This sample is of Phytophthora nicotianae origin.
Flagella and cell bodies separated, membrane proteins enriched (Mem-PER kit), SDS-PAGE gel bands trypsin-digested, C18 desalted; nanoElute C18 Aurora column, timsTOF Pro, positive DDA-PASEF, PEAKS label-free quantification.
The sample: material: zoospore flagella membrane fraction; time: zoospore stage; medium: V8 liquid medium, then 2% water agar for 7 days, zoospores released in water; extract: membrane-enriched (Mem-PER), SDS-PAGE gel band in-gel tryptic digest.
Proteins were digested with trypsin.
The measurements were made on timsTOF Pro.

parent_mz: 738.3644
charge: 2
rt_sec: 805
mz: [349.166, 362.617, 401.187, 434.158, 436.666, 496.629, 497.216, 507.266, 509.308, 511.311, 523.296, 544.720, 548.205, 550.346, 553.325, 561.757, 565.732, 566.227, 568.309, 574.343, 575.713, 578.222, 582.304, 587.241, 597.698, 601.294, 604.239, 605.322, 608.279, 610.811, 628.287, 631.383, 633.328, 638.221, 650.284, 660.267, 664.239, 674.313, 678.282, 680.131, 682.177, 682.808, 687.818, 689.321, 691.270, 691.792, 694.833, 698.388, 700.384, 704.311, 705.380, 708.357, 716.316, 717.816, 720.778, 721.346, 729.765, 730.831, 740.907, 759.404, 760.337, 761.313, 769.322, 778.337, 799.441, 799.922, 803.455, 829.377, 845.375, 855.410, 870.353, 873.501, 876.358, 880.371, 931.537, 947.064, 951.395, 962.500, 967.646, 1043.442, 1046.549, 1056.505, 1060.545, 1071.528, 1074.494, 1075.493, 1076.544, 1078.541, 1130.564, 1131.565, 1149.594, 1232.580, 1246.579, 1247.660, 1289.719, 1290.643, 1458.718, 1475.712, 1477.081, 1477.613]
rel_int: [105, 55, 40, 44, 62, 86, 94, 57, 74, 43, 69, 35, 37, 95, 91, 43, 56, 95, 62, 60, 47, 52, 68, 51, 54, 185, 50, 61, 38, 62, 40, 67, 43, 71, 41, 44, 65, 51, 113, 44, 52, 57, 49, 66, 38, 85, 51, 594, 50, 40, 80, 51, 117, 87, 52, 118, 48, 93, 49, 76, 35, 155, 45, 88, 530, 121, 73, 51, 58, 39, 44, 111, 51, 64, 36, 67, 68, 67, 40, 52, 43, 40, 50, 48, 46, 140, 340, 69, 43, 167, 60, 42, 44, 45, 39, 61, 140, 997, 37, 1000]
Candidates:
#1 GGDVANYTPGAASPAK (high, 90%)
PTMs: none
Calculated mass: 1474.7052 Da
Matched intensity: 20%
Cleavages seen: 5 of 15
Stretches of unproven order: G1-A5, P9-A12, S13-K16
Peak labels: b7-NH3 = 660.267, y8 = 698.388, b8-H2O = 760.337, b8-NH3 = 761.313, b8 = 778.337, y9 = 799.441, y10 = 962.500, b12 = 1074.494, y11 = 1076.544, y12-NH3 = 1130.564